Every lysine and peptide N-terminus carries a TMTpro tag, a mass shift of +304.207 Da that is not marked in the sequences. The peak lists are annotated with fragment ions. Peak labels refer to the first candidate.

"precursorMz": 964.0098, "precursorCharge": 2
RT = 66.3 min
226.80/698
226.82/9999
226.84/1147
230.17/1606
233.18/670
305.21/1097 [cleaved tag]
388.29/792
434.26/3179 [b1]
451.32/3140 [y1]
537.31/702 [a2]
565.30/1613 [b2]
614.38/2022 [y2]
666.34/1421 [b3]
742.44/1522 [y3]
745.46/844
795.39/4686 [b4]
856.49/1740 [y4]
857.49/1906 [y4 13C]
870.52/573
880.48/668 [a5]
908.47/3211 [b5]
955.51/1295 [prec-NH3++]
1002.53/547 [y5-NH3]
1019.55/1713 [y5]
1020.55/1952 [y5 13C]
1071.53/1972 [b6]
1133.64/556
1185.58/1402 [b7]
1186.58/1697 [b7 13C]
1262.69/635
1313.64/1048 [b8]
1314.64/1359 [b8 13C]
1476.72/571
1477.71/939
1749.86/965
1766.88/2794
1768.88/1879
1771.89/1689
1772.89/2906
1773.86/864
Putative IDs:
1. EMTEIYNQYK (99%)
Elemental formula: C74[13C]14H137N15[15N]4O26S
Calculated monoisotopic mass: 1926.0054 Da
Organism: Bdellovibrio bacteriovorus
Precursor neutral mass: 1926.005 Da

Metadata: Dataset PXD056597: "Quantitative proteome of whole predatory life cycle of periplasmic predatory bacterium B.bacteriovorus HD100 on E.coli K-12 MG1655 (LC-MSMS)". The specimen is from Bdellovibrio bacteriovorus HD100. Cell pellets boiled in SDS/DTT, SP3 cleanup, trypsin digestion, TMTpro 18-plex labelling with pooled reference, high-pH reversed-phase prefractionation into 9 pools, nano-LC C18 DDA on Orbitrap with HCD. Sample details: strain: HD100 and K-12 MG1655; material: cell pellet; genotype: wild type; medium: Ca/HEPES buffer. The peptides come from proteins digested with trypsin. The spectra were recorded on Orbitrap Fusion Lumos.